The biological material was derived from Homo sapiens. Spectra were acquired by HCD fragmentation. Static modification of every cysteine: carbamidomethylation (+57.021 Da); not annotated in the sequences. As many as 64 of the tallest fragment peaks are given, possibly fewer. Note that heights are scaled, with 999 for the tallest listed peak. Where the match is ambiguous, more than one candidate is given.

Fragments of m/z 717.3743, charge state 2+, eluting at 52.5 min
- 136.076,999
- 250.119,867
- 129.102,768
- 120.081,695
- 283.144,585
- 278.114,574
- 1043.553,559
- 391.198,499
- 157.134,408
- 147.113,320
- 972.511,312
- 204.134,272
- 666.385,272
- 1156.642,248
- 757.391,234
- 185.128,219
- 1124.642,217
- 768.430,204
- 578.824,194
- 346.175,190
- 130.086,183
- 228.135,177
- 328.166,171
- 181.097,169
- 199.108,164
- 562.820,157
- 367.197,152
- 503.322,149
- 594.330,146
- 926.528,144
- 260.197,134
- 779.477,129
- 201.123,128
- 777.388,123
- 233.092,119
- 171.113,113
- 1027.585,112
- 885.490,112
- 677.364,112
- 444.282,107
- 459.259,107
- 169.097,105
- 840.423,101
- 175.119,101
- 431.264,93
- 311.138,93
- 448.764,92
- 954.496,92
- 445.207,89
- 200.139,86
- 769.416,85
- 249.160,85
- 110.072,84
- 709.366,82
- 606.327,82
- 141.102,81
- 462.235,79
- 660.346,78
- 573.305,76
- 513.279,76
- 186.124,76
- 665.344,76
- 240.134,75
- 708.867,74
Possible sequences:
- NYIASKYNLYGK (secure, 99%)
Modifications: none
Elemental formula: C67H100N16O19
Theoretical neutral mass: 1432.7351 Da
Bond coverage: 10 of 11
Precursor neutral mass: 1432.734 Da
Order taken from the database: N8-L9
Peak labels: 129.102 -> y1-H2O; 130.086 -> y1-NH3; 136.076 -> Imm-Y; 147.113 -> y1; 157.134 -> internal-IA-CO; 185.128 -> internal-IA; 186.124 -> y2-H2O; 200.139 -> internal-NL-CO; 204.134 -> y2; 228.135 -> internal-NL; 250.119 -> a2; 278.114 -> b2; 367.197 -> y3; 391.198 -> b3; 445.207 -> b4-NH3; 462.235 -> b4; 513.279 -> y9-H2O 2+; 578.824 -> y10 2+; 594.330 -> y5; 660.346 -> y11 2+; 677.364 -> b6; 708.867 -> precursor-NH3 2+; 709.366 -> precursor-NH3 2+ iso1; 757.391 -> y6; 840.423 -> b7; 885.490 -> y7; 954.496 -> y8-H2O; 972.511 -> y8; 1043.553 -> y9; 1156.642 -> y10